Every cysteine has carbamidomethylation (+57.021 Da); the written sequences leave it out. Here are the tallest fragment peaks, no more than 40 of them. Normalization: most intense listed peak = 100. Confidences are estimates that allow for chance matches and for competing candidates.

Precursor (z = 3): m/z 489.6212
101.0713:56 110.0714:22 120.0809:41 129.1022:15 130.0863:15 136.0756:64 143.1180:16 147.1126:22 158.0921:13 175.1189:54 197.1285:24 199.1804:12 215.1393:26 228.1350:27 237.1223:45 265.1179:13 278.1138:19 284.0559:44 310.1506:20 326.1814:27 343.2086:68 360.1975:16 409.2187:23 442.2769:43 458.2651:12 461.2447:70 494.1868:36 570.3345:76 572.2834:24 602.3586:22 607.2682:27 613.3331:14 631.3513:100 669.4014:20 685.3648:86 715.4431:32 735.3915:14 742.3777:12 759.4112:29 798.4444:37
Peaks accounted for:
- 175.1189: y1 +R
- 343.2086: y3 +PA
- 442.2769: y4 +V
- 570.3345: y5 +Q
- 669.4014: y6 +V
- 310.1506: b3 +TAH
- 409.2187: b4 +V
- 572.2834: b5 +Y
- 685.3648: b6 +L
- 798.4444: b7 +I
- 158.0921: y1-17
- 326.1814: y3-17
- 197.1285: VP internal
- 228.1350: VQ internal
- 101.0713: Imm-Q
- 110.0714: Imm-H
- 136.0756: Imm-Y
ID: TAHVYLIVQVPAR (99%)
Elemental formula: C68H111N19O17; Theoretical neutral mass: 1465.8405 Da; Bonds covered: 9 of 12; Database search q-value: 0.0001; Source protein: IgLON family member 5 precursor (iglon5, A4JYK9); Position in protein: 116-128; Protein's organism: Danio rerio; Order not shown by the fragments: T1-H3, P11-A12

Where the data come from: Sample origin: Danio rerio. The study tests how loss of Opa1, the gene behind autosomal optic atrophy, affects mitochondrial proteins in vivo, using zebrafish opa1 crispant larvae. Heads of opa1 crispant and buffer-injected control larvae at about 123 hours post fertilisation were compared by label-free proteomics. Conditions of this sample: material: larval heads. Peptides were generated by digestion with trypsin. Instrument used: Q Exactive. The peak lists were processed by MaxQuant, which moves fragments of known charge to their 1+ m/z.